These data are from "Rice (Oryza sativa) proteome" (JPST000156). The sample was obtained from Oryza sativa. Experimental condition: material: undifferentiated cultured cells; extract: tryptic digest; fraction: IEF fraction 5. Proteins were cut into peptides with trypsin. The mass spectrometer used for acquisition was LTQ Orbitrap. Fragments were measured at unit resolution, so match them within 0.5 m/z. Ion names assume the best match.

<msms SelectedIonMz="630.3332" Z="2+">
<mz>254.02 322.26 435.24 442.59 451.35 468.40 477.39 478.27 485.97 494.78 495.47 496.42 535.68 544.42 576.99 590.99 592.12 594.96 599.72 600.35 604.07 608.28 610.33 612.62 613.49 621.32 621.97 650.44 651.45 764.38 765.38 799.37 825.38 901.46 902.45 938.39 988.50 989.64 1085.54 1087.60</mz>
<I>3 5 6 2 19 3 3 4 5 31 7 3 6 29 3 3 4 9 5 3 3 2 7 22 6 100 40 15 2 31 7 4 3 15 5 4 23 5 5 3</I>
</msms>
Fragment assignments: y2 322.26, y3 435.24, y7^2+ 451.35, b5-H2O 478.27, y8^2+ 494.78, y9^2+ 544.42, y10^2+ 594.96, b6 610.33, precursor-H2O^2+ 621.32, y5 650.44, y5 iso1 651.45, y6 764.38, y6 iso1 765.38, b8 825.38, y7 901.46, y7 iso1 902.45, b9 938.39, y8 988.50, y8 iso1 989.64, b10 1085.54, y9 1087.60
Rank 1: ATVSHNSQLFR [near certain, 99%]
PTMs: none
Calculated mass: 1258.6418 Da
Matched intensity: 72%
Bond coverage: 9 of 10